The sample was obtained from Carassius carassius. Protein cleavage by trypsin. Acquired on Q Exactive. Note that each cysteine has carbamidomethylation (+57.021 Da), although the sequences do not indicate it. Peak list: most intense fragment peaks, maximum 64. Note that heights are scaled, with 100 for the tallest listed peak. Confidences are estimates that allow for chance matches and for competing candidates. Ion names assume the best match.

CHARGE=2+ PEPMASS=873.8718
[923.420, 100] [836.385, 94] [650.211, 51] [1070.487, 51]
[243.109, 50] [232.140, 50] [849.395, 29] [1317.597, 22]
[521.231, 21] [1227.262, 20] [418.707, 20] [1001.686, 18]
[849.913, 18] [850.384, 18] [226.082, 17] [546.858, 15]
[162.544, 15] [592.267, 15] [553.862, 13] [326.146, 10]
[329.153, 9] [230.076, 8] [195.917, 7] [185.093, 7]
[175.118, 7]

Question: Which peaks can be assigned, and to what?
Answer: y1 +R = 175.118; y2 +G = 232.140; y5 +SSN[+0.9840] = 521.231; y6 +A = 592.267; y8 +PF = 836.385; y9 +S = 923.420; y10 +F = 1070.487; b2 +NQ = 243.109; b2-17 = 226.082; b3-18 = 326.146; internal SP = 185.093

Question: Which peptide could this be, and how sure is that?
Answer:
1) NQTSDMFSPFASSN[+0.9840]GR: 98%